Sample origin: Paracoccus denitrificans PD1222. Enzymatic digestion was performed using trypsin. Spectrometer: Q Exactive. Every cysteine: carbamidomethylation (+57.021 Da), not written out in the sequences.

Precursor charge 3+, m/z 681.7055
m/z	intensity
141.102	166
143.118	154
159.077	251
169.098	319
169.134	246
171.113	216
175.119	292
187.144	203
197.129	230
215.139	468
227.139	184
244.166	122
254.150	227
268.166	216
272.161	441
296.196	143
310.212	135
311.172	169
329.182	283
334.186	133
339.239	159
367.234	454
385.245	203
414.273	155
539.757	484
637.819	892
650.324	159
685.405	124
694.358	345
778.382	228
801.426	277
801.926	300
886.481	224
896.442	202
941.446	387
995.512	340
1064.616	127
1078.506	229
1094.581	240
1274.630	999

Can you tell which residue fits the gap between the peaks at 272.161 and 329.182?
gap=57.021; residue=glycine (G); residue mass=57.021

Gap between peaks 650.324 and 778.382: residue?
The step is 128.058; glutamine (Q) has residue mass 128.059 and matches it.

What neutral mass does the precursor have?
2042.095 Da, which is the difference m/z − 1.00728 multiplied by 3.

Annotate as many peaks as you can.
mz,ion
175.12,y1
650.32,y6
778.38,y7
941.45,y8
1078.51,y9
539.76,y9 2+
1274.63,y11
637.82,y11 2+
694.36,y12 2+
801.43,y14 2+
886.48,y16 2+
159.08,b2
272.16,b3
329.18,b4
254.15,b3-H2O
311.17,b4-H2O
244.17,a3
143.12,int. GI-CO
169.13,int. PV-CO
171.11,int. GI
187.14,int. LT-CO
197.13,int. PV
215.14,int. LT
310.21,int. LPV
334.19,int. PVH
385.25,int. IGLT
801.93,y14 2+ isotope

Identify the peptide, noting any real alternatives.
TGIGLTLLPVHYQFGGVDR - 0.99

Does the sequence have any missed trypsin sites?
Missed sites: 0.

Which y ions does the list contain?
y1, y6, y7, y8, y9, y11, y12, y14 and y16.

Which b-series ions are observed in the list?
b2, b3 and b4.